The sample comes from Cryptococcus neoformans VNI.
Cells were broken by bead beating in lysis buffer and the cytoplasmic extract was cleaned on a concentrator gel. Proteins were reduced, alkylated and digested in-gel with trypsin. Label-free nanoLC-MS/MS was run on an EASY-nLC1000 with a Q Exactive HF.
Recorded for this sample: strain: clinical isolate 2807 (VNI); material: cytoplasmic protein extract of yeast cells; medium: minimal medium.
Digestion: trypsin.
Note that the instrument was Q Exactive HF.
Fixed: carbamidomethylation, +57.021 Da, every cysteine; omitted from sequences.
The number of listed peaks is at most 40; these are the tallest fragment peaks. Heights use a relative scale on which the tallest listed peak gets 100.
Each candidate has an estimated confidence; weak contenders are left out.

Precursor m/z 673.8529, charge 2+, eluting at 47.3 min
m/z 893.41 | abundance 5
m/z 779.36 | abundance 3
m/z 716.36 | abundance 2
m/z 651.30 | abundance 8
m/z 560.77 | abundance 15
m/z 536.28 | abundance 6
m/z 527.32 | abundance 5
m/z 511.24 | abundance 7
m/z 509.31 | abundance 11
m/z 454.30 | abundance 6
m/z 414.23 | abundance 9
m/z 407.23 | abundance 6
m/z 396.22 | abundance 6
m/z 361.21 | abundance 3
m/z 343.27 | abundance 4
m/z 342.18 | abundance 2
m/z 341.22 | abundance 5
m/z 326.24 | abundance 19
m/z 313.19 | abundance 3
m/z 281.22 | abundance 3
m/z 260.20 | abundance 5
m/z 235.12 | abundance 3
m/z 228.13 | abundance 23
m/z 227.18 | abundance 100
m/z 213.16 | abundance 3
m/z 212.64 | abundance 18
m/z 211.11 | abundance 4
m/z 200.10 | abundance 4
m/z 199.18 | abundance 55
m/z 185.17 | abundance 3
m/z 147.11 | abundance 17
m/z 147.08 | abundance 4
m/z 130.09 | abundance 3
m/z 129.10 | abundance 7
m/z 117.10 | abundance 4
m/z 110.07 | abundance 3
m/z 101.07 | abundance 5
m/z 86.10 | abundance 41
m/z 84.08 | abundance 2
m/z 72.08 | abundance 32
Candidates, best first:
1. LLVQNQDEM(+15.99)IK 99%
Formula: C57H99N15O20S
Bond coverage: 9 of 10
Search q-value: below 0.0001
Protein's organism: Cryptococcus neoformans
Precursor neutral mass: 1345.691 Da
Annotated peaks: [(72.08, "V immonium"), (84.08, "K-17 immonium"), (86.10, "L/I immonium"), (101.07, "Q immonium"), (129.10, "y1-18"), (130.09, "y1-17"), (147.11, "y1"), (185.17, "int(LV-28)"), (199.18, "a2"), (213.16, "int(LV)"), (227.18, "b2"), (228.13, "int(VQ)"), (260.20, "y2"), (326.24, "b3"), (341.22, "int(LVQ)"), (342.18, "int(VQN)"), (407.23, "y3"), (454.30, "b4"), (511.24, "y8^2"), (536.28, "y4"), (560.77, "y9^2"), (651.30, "y5"), (779.36, "y6"), (893.41, "y7")]